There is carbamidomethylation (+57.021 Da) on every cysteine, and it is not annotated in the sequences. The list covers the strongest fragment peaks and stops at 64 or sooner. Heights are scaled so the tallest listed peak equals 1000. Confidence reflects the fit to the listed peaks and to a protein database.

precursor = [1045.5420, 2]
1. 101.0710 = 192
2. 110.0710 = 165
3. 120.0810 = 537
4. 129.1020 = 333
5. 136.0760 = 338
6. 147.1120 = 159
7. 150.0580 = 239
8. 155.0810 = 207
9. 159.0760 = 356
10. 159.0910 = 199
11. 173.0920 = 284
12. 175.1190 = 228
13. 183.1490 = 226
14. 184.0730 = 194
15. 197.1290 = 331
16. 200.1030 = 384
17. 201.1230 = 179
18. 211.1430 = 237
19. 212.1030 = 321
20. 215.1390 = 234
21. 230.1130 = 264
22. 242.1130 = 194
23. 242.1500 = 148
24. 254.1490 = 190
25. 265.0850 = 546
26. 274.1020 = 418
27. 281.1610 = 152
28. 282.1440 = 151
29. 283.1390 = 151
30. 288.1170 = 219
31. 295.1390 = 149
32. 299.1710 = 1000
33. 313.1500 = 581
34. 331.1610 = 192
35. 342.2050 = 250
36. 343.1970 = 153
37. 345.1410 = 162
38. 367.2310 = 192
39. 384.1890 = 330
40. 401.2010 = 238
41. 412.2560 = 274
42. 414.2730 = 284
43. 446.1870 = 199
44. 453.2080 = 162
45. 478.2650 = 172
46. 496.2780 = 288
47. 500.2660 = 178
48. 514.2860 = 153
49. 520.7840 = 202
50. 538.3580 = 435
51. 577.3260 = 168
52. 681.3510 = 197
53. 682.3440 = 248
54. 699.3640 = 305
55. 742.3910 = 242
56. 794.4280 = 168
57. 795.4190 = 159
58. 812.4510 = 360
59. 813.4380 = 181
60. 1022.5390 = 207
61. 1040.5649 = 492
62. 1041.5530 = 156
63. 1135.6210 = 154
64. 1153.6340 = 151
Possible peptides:
- QAVITGELVEIITGATASADM (confidence 90%)
Modifications: none
Formula: C89H152N22O33S
Precursor error: +3.9 ppm
Intensity explained: 44%
Protein: ATP synthase subunit gamma (NCU09119, Q7S2M9)
Precursor neutral mass: 2089.069 Da
Marked peaks: 101.07 -> a1 | 150.06 -> y1 | 200.10 -> b2 | 212.10 -> int(TGA-H2O) | 230.11 -> int(TGA) | 265.09 -> y2 | 274.10 -> int(SAD) | 281.16 -> b3-H2O | 282.14 -> b3-NH3 | 288.12 -> int(TGE) | 299.17 -> b3 | 331.16 -> int(TGAT) | 342.21 -> int(ELV) | 343.20 -> int(ITGA) | 345.14 -> int(ASAD) | 401.20 -> int(ITGE) | 412.26 -> b4 | 496.28 -> b5-NH3 | 681.35 -> b7-H2O | 682.34 -> b7-NH3 | 699.36 -> b7 | 795.42 -> b8-NH3 | 812.45 -> b8 | 1040.56 -> b10

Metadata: Organism of origin: Neurospora crassa. Sample conditions: strain: FGSC 2489; genotype: wild type; medium: Vogel's salts, pre-grown on 2% sucrose; treatment: glucomannodextrins; dose: 2 mM; time: 2 minute. For digestion, trypsin was used. The instrument used was Q Exactive.